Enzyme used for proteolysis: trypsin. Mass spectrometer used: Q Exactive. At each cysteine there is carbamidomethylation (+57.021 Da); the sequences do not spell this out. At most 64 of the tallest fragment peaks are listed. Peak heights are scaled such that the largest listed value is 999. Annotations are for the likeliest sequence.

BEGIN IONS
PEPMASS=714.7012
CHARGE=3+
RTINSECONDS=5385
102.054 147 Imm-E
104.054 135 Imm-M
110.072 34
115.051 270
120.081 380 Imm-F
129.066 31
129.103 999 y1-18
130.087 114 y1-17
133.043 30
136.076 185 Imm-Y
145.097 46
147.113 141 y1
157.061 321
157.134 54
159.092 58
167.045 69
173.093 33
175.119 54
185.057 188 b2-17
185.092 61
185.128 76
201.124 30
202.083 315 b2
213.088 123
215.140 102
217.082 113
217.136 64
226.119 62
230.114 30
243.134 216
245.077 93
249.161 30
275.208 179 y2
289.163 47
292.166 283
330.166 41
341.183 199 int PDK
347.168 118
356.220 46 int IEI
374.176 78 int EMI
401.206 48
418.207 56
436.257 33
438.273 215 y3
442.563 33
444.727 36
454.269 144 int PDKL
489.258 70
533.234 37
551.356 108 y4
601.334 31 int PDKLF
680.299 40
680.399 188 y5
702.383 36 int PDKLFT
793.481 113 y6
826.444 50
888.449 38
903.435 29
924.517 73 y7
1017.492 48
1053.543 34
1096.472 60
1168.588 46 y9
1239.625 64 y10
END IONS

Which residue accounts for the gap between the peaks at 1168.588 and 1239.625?
The gap equals 71.037 and corresponds to alanine (A), which has a residue mass of 71.037.

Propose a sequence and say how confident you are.
SNPDKLFTADEMIEIYKK - very high
Further peaks fit a co-eluting peptide: TDIAIALDCASSELFDEGGR, 3+, precursor 714.00. Ions: 175.119 y1; 217.082 b2; 289.163 y3; 330.166 b3; 401.206 b4; 418.207 y4; 533.234 y5; 680.299 y6